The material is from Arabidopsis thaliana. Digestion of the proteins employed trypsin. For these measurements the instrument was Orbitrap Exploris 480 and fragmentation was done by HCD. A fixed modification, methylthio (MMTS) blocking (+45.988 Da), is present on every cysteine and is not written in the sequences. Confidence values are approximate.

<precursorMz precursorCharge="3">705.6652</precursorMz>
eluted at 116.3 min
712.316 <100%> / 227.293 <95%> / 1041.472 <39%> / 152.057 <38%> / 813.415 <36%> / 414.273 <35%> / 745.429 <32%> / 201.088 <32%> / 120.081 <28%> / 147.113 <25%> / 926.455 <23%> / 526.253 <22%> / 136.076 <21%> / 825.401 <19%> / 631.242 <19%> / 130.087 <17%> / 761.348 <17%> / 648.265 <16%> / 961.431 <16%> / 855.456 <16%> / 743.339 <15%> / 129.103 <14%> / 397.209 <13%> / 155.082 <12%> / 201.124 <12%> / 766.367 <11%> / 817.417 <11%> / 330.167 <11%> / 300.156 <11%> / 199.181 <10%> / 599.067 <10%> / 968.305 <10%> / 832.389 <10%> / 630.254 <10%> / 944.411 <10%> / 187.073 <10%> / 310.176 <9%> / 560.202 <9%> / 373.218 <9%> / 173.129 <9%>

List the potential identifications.
QAFDDAIAELDTLGEESYK (prob. 99%)

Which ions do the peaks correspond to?
y1 at 147.113; y2 at 310.176; y3 at 397.209; y4 at 526.253; y6 at 712.316; y7 at 825.401; y8 at 926.455; y9 at 1041.472; b6 at 648.265; b7 at 761.348; b8 at 832.389; b9 at 961.431; y1-H2O at 129.103; y1-NH3 at 130.087; b5-NH3 at 560.202; b6-H2O at 630.254; b6-NH3 at 631.242; b7-H2O at 743.339; b9-NH3 at 944.411; internal DA at 187.073; internal AE at 201.088; internal DAI at 300.156; internal LDT at 330.167; Imm-F at 120.081; Imm-Y at 136.076

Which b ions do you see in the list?
b6, b7, b8 and b9.

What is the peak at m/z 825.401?
m/z 825.401 is labelled y7, which refers to the last 7 residues (LGEESYK), charge 1+.

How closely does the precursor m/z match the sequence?
By calculation the m/z is 705.6637, which means an error of +2.2 ppm.

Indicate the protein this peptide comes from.
14-3-3-like protein GF14 psi (GRF3, P42644), residues 199 to 217; the same sequence is also encoded elsewhere (other genes: 1).